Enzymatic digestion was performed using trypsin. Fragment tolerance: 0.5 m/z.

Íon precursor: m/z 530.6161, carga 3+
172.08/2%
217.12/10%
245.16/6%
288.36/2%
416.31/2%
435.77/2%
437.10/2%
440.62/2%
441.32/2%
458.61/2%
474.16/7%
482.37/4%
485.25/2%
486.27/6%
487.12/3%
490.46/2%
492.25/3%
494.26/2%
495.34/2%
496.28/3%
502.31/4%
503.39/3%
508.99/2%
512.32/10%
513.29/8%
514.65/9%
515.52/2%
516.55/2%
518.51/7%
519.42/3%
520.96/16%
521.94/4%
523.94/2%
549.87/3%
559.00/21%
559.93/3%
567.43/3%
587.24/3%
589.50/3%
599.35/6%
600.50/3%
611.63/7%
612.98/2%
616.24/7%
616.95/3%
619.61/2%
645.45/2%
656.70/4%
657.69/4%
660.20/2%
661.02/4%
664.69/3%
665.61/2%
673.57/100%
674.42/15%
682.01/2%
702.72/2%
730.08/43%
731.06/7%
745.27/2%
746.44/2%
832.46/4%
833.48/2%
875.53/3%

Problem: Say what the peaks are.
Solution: 217.12 [a2]; 245.16 [b2]; 474.16 [b4]; 486.27 [y4]; 487.12 [y4 isotope]; 496.28 [b8++]; 502.31 [y8++]; 559.00 [y9++]; 587.24 [b5]; 599.35 [y5]; 600.50 [y5 isotope]; 673.57 [y11++]; 730.08 [y12++]; 746.44 [y6]; 875.53 [y7]

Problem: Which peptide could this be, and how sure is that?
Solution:
1. MLNDIKEFIQNPK 99%

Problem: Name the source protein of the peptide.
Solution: Mitochondrial chaperone BCS1 (A0A8W8I8N0), residues 201 to 213 (not unique: other genes encoding it, 2).

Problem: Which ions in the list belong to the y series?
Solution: y4, y5, y6, y7, y8, y9, y11 and y12.